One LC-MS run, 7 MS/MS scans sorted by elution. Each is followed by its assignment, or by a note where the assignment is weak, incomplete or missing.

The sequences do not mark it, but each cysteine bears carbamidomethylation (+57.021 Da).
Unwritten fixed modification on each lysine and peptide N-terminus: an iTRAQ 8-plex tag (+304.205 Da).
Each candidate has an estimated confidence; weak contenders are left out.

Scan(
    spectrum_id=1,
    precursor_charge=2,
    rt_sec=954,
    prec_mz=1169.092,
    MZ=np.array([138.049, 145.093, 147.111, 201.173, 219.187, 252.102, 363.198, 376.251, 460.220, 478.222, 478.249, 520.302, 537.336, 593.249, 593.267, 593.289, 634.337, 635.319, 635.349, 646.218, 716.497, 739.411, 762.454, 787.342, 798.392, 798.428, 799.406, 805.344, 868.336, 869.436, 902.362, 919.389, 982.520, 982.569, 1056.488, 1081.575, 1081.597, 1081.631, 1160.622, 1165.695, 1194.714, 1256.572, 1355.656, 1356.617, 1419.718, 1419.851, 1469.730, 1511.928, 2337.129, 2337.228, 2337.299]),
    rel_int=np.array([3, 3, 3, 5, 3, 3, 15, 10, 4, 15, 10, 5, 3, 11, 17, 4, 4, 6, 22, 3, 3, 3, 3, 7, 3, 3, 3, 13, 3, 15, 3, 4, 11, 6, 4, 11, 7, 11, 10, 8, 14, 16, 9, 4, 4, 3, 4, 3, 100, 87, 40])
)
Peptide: ASGDYAIVISHNPDN[Deamidated]DTSR
Match probability: 0.99
Intensity explained: 43%
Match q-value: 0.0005
Precursor neutral mass: 2336.169 Da
Peak identities: y3+ at 363.198 | y4+ at 478.222 | y5+ at 593.249 | y7+ at 805.344 | y8+ at 919.389 | y11+ at 1256.572 | b1+ at 376.251 | b3+ at 520.302 | b4+ at 635.319 | b5+ at 798.392 | b6+ at 869.436 | b7+ at 982.520 | b8+ at 1081.575 | y4-H2O+ at 460.220 | y8-NH3+ at 902.362 | p+ at 2337.129

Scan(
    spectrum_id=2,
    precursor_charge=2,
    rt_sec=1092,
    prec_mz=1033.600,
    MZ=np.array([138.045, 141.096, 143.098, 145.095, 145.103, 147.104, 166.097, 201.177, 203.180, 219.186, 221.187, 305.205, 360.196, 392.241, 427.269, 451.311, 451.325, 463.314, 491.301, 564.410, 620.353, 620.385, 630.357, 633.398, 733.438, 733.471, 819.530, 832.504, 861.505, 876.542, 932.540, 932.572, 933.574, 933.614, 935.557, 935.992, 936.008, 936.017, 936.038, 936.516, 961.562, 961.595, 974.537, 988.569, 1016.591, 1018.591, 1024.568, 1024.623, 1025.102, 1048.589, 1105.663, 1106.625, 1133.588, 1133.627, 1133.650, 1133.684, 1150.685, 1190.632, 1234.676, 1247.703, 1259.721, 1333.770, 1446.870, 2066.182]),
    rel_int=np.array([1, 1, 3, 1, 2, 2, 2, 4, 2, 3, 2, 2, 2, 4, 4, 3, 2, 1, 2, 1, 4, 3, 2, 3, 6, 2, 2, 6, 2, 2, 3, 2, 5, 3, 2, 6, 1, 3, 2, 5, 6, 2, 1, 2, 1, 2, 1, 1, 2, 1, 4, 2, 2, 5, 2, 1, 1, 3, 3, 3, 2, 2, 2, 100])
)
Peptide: SVEIVEGN[Deamidated]GGPGTIK
Match probability: 0.99
Intensity explained: 58%
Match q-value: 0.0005
Precursor neutral mass: 2065.185 Da
Peak identities: y1+ at 451.325 | y2+ at 564.410 | y5+ at 819.530 | y6+ at 876.542 | y7+ at 933.574 | y8+ at 1048.589 | y10+ at 1234.676 | b1+ at 392.241 | b3+ at 620.353 | b4+ at 733.438 | b5+ at 832.504 | b6+ at 961.562 | b7+ at 1018.591 | b8+ at 1133.588 | b9+ at 1190.632 | a2+ at 463.314 | p-H2O++ at 1024.568 | p+ at 2066.182

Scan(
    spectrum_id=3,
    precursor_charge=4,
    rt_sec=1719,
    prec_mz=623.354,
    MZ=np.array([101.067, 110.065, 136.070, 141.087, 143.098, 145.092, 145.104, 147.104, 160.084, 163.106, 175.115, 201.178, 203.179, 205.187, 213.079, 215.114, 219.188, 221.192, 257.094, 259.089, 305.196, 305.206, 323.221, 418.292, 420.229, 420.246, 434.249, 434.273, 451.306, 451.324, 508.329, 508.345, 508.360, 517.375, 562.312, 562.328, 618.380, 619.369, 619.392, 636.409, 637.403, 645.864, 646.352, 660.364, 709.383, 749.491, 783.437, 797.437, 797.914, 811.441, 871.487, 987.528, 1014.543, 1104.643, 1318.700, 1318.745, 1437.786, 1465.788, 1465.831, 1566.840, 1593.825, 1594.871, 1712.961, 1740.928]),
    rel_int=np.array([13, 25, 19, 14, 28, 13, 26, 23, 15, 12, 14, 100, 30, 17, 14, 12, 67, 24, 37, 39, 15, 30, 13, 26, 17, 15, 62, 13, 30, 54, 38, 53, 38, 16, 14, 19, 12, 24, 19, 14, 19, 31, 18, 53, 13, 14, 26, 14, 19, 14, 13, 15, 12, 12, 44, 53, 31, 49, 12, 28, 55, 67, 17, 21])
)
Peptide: EQFGRPIGEFQFIQGK selected as M+1
Match probability: 0.85
Lower-ranked matches: EQFGRPIGEFQ[Deamidated]FIQGK - 0.10
Deamidation and a 13C precursor both add about 1 Da.
Intensity explained: 27%
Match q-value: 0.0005
Precursor neutral mass: 2489.387 Da (M+1 peak)
Peak identities, taking the likeliest candidate: y1+ at 451.324 | y2+ at 508.345 | y3+ at 636.409 | y4+ at 749.491 | b1+ at 434.249 | b2+ at 562.312 | b3+ at 709.383 | b9+ at 1318.700 | b10+ at 1465.788 | b11+ at 1593.825 | b11++ at 797.437 | b12+ at 1740.928 | y3-NH3+ at 619.369 | a10+ at 1437.786

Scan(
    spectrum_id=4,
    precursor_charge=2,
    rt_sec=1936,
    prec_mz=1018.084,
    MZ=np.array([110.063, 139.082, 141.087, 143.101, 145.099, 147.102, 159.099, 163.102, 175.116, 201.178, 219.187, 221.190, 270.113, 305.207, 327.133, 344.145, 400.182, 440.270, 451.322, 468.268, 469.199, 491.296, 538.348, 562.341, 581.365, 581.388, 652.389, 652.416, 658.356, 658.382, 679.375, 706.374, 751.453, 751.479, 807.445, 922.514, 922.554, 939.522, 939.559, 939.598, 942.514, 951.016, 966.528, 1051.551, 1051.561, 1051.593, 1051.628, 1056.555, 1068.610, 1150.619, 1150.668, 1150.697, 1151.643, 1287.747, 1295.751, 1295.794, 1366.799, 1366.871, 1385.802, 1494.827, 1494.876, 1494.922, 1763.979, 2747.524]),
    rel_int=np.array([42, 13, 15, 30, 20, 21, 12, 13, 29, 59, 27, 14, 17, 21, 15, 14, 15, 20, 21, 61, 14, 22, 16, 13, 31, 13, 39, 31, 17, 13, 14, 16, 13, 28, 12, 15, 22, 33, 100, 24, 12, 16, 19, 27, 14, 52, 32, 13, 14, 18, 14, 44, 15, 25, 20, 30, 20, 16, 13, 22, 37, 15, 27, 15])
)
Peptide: WASGFISSNELSK selected as M+1
Match probability: 0.55
Lower-ranked matches: WASGFISSN[Deamidated]ELSK - 0.05
Deamidation and a 13C precursor both add about 1 Da.
Precursor neutral mass: 2034.153 Da (M+1 peak)
Peak identities, taking the likeliest candidate: y1+ at 451.322 | y2+ at 538.348 | b1+ at 491.296 | b4+ at 706.374 | b6+ at 966.528 | y7-NH3+ at 1051.561

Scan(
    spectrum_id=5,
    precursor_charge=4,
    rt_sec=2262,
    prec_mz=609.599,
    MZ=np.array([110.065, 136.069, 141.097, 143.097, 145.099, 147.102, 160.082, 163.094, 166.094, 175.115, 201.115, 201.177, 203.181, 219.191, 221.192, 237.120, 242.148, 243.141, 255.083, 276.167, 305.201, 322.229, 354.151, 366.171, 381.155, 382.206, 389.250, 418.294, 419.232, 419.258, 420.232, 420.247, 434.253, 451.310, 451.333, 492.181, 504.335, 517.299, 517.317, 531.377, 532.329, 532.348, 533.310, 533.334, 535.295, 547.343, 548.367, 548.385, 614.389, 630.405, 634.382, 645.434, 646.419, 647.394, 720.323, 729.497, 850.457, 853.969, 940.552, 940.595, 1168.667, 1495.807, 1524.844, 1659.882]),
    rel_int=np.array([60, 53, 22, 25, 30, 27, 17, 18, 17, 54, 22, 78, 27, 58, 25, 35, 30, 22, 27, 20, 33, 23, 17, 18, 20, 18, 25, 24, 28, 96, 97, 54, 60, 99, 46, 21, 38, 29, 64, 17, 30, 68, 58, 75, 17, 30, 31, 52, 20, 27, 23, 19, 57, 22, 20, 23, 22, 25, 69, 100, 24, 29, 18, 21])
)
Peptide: N[Deamidated]LILQGDAHIDPNVLQLTR
Match probability: 0.80
Lower-ranked matches: NLILQ[Deamidated]GDAHIDPNVLQLTR - 0.10
Localization is not certain.
Precursor neutral mass: 2434.367 Da
Peak identities, taking the likeliest candidate: y2+ at 276.167 | y3+ at 389.250 | y4+ at 517.317 | y5+ at 630.405 | y8+ at 940.552 | y10+ at 1168.667 | b1+ at 420.232 | b2+ at 533.334 | b3+ at 646.419 | b11+ at 1495.807 | b13++ at 853.969 | internal GDAH at 381.155

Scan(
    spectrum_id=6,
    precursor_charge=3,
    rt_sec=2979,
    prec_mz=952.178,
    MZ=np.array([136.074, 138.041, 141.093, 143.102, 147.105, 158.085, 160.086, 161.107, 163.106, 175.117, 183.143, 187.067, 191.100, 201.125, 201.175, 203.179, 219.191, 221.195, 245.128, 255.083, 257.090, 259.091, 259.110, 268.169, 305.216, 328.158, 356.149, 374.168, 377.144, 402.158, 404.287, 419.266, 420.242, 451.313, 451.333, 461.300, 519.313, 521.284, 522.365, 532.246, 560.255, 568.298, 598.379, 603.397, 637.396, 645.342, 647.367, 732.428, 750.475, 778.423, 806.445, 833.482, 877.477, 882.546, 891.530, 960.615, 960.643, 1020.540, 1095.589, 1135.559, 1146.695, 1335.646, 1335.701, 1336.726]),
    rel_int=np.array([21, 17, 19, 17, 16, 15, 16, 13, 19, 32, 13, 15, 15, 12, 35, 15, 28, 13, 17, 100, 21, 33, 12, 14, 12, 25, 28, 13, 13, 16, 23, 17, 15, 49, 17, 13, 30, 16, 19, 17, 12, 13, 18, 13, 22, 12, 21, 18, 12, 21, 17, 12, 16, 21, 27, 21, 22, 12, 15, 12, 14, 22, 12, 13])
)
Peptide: VN[Deamidated]QMIEDAEPFEGEPLLDAK
Match probability: 0.98
Intensity explained: 23%
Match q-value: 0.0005
Precursor neutral mass: 2853.512 Da
Peak identities: y1+ at 451.313 | y2+ at 522.365 | y3+ at 637.396 | y4+ at 750.475 | y6+ at 960.615 | y8+ at 1146.695 | b1+ at 404.287 | b2+ at 519.313 | b3+ at 647.367 | b4+ at 778.423 | b6+ at 1020.540 | b7+ at 1135.559 | b9+ at 1335.646 | intact tag at 305.216

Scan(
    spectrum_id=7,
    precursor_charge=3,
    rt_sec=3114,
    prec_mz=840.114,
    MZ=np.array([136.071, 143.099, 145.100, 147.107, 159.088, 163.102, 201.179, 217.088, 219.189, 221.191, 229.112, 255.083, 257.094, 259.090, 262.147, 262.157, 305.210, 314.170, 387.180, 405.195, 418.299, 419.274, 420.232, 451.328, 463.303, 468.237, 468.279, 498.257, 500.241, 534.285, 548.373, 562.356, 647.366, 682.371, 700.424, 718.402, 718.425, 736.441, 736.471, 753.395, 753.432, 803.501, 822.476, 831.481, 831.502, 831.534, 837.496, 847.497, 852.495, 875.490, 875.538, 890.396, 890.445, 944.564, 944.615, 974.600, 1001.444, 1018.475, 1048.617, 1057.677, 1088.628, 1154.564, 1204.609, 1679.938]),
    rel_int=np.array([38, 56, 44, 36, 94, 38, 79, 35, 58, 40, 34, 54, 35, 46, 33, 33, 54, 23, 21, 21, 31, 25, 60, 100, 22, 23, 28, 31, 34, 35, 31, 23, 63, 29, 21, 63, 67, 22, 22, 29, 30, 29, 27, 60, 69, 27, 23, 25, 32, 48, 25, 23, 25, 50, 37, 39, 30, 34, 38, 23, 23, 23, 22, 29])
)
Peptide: N[Deamidated]NLALLLQEWQAANQEDSR
Match probability: 0.95
Intensity explained: 21%
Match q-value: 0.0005
Precursor neutral mass: 2517.320 Da
Peak identities: y2+ at 262.147 | y8+ at 890.396 | y9+ at 1018.475 | b1+ at 420.232 | b2+ at 534.285 | b3+ at 647.366 | b4+ at 718.402 | b5+ at 831.481 | b6+ at 944.564 | y9-NH3+ at 1001.444 | intact tag at 305.210

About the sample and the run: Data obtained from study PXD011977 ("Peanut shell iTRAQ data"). The sample originates from Arachis hypogaea. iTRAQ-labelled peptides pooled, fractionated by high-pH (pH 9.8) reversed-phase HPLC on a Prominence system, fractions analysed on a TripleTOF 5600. Enzyme used for proteolysis: trypsin. The measurements were made on TripleTOF 5600.